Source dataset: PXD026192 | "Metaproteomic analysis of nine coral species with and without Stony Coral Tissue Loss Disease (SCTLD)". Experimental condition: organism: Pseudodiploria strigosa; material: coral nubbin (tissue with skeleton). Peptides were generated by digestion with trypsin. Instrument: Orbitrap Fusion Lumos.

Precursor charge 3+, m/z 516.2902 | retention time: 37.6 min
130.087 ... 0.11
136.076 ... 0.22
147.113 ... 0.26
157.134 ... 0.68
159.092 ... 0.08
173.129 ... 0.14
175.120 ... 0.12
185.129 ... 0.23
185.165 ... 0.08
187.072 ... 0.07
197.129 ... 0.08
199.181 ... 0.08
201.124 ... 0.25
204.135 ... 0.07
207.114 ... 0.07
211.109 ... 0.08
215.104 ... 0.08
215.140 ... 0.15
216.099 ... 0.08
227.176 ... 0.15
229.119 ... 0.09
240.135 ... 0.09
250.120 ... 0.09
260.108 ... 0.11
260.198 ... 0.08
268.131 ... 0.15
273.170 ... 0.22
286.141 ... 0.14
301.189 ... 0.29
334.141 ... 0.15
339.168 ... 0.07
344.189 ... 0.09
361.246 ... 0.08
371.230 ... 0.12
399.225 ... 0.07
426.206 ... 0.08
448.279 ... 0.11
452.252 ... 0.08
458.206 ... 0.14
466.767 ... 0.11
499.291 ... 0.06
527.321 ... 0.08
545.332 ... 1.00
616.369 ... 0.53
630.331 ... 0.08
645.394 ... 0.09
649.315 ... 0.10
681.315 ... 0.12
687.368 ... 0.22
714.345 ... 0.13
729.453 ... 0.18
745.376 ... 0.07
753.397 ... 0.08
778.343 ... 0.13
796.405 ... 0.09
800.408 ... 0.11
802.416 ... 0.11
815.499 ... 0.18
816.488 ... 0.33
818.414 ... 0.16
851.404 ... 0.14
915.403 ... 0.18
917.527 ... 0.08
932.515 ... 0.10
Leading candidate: MQKEITSLAPSTIK
Confidence in the match: low, 50%
Other possibilities: MQKEITSLAPSTLK (low, 50%)
I/L variants: identical fragment masses.
Matched peaks (first sequence): 130.087 = y1-17 | 147.113 = y1 | 250.120 = b4-18^2 | 260.108 = b2 | 260.198 = y2 | 268.131 = int PST-18 | 273.170 = y5^2 | 286.141 = int PST | 361.246 = y3 | 371.230 = int KEI | 399.225 = int PSTI | 448.279 = y4 | 499.291 = int QKEI | 527.321 = y5-18 | 545.332 = y5 | 616.369 = y6 | 630.331 = b5 | 729.453 = y7 | 800.408 = b7-18 | 816.488 = y8 | 818.414 = b7 | 917.527 = y9